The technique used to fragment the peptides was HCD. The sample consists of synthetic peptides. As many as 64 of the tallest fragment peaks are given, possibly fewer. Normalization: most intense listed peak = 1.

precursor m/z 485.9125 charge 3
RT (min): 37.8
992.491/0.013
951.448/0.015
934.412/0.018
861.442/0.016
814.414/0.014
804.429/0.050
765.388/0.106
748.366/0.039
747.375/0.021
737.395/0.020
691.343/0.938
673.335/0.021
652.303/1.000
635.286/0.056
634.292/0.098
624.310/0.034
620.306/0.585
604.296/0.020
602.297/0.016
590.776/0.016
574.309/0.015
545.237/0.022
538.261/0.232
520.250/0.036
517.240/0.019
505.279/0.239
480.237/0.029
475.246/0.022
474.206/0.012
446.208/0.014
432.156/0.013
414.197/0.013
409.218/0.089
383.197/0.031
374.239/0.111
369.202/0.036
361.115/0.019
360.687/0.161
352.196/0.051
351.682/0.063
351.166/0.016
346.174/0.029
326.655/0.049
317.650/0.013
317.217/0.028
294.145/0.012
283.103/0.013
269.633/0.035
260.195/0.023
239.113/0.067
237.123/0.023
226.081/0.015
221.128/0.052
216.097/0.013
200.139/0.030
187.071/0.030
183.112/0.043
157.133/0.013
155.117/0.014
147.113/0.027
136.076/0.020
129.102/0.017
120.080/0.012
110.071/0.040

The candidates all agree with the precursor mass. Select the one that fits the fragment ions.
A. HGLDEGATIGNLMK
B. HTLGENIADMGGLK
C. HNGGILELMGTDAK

The answer is B.

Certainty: 0.99
Fragment ions: 147.113 y1, 260.195 y2, 317.217 y3, 374.239 y4, 505.279 y5, 620.306 y6, 691.343 y7, 346.174 y7++, 804.429 y8, 239.113 b2, 352.196 b3, 409.218 b4, 538.261 b5, 269.633 b5++, 652.303 b6, 326.655 b6++, 765.388 b7, 383.197 b7++, 951.448 b9, 129.102 y1-H2O, 602.297 y6-H2O, 673.335 y7-H2O, 520.250 b5-H2O, 634.292 b6-H2O, 317.650 b6-H2O++, 747.375 b7-H2O, 748.366 b7-NH3, 624.310 a6, 737.395 a7, 480.237 parent-NH3+++, 187.071 internal GE, 361.115 internal DMGG, 414.197 internal LGEN, 110.071 imm(H)